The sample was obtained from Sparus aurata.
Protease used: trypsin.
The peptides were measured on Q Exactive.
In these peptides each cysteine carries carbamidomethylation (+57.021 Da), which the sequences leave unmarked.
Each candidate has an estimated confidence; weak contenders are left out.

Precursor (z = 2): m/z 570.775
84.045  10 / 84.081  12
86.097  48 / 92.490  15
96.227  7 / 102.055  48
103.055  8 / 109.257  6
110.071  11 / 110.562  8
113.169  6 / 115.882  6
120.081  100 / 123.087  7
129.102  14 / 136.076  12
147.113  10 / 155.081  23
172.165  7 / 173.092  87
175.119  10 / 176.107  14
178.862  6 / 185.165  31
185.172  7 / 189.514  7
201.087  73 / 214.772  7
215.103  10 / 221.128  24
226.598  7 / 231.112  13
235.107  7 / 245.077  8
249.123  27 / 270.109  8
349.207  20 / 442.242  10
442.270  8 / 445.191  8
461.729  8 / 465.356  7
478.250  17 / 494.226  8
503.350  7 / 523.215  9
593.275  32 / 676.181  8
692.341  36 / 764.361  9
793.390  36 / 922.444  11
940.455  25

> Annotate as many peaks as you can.
y1 +K	147.113
y3 +TT	349.207
y4 +E	478.250
y5 +D	593.275
y6 +V	692.341
y7 +T	793.390
y8 +F	940.455
b2 +AE	201.087
y1-18	129.102
y8-18	922.444
y8-18^2+	461.729
a2	173.092
internal VD	215.103
internal FT-28	221.128
internal FT-18	231.112
internal DE	245.077
internal FT	249.123
internal TVDE	445.191
imm. E-18	84.045
imm. K-17	84.081
imm. E	102.055
imm. F	120.081

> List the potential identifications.
1. AEFTVDETTK | very high

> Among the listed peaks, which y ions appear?
y1, y3, y4, y5, y6, y7 and y8.

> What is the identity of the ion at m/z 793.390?
The annotation at m/z 793.390 is y7, which stands for the last 7 residues (TVDETTK), charge 1+.

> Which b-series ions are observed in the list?
b2.